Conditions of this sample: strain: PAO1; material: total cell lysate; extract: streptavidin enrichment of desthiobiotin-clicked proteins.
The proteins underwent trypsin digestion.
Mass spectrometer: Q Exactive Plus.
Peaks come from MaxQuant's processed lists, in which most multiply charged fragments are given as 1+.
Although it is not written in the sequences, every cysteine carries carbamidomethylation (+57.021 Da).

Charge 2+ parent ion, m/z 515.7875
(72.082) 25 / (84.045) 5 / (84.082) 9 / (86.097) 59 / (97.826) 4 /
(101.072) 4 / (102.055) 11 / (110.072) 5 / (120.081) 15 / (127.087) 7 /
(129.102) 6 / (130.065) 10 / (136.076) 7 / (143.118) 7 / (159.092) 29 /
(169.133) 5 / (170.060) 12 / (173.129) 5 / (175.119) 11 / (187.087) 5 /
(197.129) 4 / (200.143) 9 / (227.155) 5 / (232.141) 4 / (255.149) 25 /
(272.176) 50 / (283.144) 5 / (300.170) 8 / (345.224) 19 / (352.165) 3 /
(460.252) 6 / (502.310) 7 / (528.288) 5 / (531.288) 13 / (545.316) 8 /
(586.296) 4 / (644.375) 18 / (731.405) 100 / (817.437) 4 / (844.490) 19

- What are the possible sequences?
  WLSLADLGR, 0.99

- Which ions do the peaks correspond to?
  - y7, 731.405
- immonium L/I, 86.097
- a2, 272.176
- immonium W, 159.092
- y3, 345.224
- y8, 844.490
- y6, 644.375
- y5, 531.288
- y1, 175.119
- b2, 300.170
- y4, 460.252
- y2, 232.141

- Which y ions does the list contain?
  y1, y2, y3, y4, y5, y6, y7 and y8.

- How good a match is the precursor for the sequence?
  We calculate m/z 515.7876, so the error is -0.3 ppm.

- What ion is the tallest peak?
  You are looking at y7 at m/z 731.405, which corresponds to the last 7 residues (SLADLGR), charge 1+.

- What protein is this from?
  RecBCD enzyme subunit RecB (recB, A0A5E5QZR5), residues 566 to 574; number of other genes with the same peptide: 2.